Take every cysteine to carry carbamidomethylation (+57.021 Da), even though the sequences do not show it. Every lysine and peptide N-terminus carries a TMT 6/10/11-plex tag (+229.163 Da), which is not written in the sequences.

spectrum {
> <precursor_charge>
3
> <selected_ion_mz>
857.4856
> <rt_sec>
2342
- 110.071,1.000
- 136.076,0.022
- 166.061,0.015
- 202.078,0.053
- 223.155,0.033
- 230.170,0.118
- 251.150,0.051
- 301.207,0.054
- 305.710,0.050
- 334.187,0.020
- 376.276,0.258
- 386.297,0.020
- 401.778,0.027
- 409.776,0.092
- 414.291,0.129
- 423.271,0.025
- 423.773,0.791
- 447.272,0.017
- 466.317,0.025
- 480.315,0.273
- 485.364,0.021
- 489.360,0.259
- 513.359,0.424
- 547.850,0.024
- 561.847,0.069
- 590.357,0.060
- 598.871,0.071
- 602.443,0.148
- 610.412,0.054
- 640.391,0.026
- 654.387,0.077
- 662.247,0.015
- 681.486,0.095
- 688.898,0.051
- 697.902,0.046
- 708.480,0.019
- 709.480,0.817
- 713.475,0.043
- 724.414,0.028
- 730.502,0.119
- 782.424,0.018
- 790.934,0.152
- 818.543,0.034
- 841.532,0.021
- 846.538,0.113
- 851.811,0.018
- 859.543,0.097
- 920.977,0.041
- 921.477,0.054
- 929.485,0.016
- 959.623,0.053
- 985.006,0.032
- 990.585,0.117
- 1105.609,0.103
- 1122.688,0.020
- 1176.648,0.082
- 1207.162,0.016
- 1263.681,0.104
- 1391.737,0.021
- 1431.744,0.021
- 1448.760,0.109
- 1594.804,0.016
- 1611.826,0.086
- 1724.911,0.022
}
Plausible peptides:
1. AIVPVHLYGQSADMEQILK (confidence 99%)
Modifications: only the fixed ones
Molecular formula: C111[13C]8H194N26[15N]2O32S
Theoretical neutral mass: 2569.4344 Da
Explained intensity: 93%
Bonds covered: 18 of 18
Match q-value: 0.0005
Source protein: DegT/DnrJ/EryC1/StrS family aminotransferase (EU348_05090, A0A411DJP9)
Neutral mass: 2569.435 Da
Order taken from the database: none
Annotated peaks: 110.071 imm H, 136.076 imm Y, 223.155 internal HL-CO, 230.170 tag ion, 251.150 internal HL, 301.207 b1, 334.187 internal PVH, 376.276 y1, 386.297 a2, 414.291 b2, 423.773 b6++, 447.272 internal PVHL, 480.315 b7++, 485.364 a3, 489.360 y2, 513.359 b3, 561.847 b8++, 590.357 b9++, 602.443 y3, 610.412 b4, 654.387 b10++, 681.486 a5, 688.898 b11-H2O++, 697.902 b11++, 709.480 b5, 713.475 y4-NH3, 724.414 b12-H2O++, 730.502 y4, 782.424 b13-NH3++, 790.934 b13++, 818.543 a6, 841.532 y5-H2O, 846.538 b6, 851.811 precursor-NH3+++, 859.543 y5, 920.977 b15++, 921.477 b15++ isotope, 959.623 b7, 985.006 b16++, 990.585 y6, 1105.609 y7, 1122.688 b8, 1176.648 y8, 1263.681 y9, 1391.737 y10, 1431.744 y11-NH3, 1448.760 y11, 1594.804 y12-NH3, 1611.826 y12, 1724.911 y13

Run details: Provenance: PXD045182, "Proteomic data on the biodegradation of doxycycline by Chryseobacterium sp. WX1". Taxonomy: Chryseobacterium sp. P567. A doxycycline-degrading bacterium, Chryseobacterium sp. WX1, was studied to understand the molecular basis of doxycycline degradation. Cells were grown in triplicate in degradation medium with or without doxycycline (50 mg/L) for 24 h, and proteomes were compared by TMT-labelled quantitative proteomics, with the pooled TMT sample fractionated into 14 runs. Proteins were proteolysed with trypsin. For these measurements the instrument was Orbitrap Exploris 480 and fragmentation was done by HCD.